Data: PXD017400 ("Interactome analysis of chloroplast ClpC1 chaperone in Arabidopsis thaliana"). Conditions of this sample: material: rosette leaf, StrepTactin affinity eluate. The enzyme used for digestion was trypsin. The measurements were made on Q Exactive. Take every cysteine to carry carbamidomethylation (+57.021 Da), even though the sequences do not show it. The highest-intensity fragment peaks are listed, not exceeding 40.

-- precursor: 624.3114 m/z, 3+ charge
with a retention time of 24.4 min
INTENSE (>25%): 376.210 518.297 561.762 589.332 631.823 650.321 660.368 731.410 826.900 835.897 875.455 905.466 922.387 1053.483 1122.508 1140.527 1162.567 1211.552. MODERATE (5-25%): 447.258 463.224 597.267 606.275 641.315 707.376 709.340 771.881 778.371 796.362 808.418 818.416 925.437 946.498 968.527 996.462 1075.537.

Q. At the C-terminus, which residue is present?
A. The residue is lysine (K).

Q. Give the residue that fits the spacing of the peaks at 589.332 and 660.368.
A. Gap 71.036: alanine (A), residue mass 71.037.

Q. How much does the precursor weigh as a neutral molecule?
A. It is 1869.912 Da, since (m/z − 1.00728) × 3 gives that value.

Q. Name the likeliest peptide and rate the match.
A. SLEELHSEAGSAAAAATQK
Confidence: 0.99

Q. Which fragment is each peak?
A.
  447.258 y4
  463.224 b8^2
  518.297 y5
  561.762 b11-H2O^2
  589.332 y6
  597.267 b12-H2O^2
  606.275 b12^2
  641.315 y14-H2O^2
  650.321 y14^2
  660.368 y7
  709.340 b6
  731.410 y8
  778.371 b7-H2O
  826.900 y17-H2O^2
  835.897 y17^2
  875.455 y10
  925.437 b8
  946.498 y11
  996.462 b9
  1053.483 b10
  1075.537 y12
  1122.508 b11-H2O
  1140.527 b11
  1162.567 y13
  1211.552 b12

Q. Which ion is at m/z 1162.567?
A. m/z 1162.567 corresponds to y13, i.e. the last 13 residues (SEAGSAAAAATQK), charge 1+.

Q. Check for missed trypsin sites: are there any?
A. No, none.